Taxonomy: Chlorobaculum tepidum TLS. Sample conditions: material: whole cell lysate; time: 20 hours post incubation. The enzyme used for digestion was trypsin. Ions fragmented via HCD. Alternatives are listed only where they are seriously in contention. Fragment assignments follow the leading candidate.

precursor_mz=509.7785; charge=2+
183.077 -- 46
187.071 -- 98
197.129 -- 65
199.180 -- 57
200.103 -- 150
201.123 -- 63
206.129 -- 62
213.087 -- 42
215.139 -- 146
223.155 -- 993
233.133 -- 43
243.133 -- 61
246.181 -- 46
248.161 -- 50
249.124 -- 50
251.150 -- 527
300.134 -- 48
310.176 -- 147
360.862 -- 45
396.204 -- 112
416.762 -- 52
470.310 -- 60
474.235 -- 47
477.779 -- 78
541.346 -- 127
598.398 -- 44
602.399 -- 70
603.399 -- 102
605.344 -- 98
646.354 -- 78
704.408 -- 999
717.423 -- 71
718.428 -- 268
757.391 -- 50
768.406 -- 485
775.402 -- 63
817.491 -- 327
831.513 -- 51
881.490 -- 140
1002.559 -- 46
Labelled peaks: a2 223.155; b2 251.150; b3-H2O 396.204; y4-CH4SO 470.310; precursor-CH4SO^2+ 477.779; y5-CH4SO 541.346; y5 605.344; y6-CH4SO 704.408; y6 768.406; y7-CH4SO 817.491; y7 881.490
Suggested sequence: HIYAIM[Oxidation]VR (prob. 0.99)
Calculated monoisotopic mass: 1017.5430 Da; Error: -0.5 ppm; Protein: Biosynthetic peptidoglycan transglycosylase (mtgA, Q8KAX6); Residues: 218-225; Precursor neutral mass: 1017.542 Da